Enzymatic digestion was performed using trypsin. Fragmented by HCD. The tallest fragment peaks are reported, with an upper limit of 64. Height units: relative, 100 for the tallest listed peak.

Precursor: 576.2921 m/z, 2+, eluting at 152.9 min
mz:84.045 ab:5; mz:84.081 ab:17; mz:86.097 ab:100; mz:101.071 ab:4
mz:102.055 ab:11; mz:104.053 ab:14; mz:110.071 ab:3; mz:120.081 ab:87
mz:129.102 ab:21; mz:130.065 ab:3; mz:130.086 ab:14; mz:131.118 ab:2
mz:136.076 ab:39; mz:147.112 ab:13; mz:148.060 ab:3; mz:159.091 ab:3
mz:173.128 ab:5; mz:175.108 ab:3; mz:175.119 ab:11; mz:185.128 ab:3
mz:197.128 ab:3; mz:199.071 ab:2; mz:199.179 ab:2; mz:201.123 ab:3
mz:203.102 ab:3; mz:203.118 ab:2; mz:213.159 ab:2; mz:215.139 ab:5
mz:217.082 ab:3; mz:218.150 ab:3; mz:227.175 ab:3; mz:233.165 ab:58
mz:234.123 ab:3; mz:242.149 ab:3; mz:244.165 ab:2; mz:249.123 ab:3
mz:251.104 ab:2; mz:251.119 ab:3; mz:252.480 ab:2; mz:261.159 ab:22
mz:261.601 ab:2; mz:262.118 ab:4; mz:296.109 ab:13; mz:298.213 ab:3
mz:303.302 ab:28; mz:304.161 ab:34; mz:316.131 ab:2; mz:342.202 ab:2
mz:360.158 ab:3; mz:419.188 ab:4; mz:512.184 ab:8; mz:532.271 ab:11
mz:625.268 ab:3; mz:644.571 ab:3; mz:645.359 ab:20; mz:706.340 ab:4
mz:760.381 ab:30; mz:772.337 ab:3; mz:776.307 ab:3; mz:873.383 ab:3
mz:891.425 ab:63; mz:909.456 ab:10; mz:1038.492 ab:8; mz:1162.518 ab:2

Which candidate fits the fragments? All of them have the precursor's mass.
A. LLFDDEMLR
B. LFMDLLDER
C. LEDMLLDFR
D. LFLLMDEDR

Pick B, LFMDLLDER. A count of matched b and y ions gives 3 for A, 9 for B, 3 for C and 5 for D.

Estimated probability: 0.99
Annotated peaks:
84.045: imm. E-H2O
86.097: imm. L/I
102.055: imm. E
104.053: imm. M
120.081: imm. F
175.119: y1
199.179: internal LL-CO
227.175: internal LL
233.165: a2
261.159: b2
304.161: y2
342.202: internal DLL
360.158: internal MDL
419.188: y3
532.271: y4
645.359: y5
760.381: y6
891.425: y7
1038.492: y8